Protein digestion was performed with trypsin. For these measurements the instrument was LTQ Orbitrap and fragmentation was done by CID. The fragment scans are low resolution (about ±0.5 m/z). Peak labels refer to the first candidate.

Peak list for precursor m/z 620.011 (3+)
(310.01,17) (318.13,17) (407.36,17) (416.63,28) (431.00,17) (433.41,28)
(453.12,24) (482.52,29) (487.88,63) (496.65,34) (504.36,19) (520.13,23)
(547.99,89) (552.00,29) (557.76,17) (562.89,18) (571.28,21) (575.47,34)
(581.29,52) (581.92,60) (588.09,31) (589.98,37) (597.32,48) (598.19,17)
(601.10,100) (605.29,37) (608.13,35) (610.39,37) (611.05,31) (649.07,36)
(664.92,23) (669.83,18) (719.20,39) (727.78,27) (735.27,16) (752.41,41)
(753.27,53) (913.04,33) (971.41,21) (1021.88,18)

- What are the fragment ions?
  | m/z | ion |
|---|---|
| 310.01 | y(2) |
| 407.36 | y(3) |
| 453.12 | y(8)++ |
| 496.65 | y(9)++ |
| 520.13 | y(4) |
| 547.99 | y(16)+++ |
| 571.28 | b(17)+++ |
| 581.92 | y(17)+++ |
| 597.32 | y(11)++ |
| 669.83 | b(14)++ |
| 719.20 | y(6) |
| 735.27 | b(8)-H2O |
| 753.27 | b(8) or y(15)++ |

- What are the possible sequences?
  DTHGALASLSSVAKIPYK 99%

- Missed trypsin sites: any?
  Missed sites: 1, after K14.

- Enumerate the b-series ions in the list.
  b14 and b17.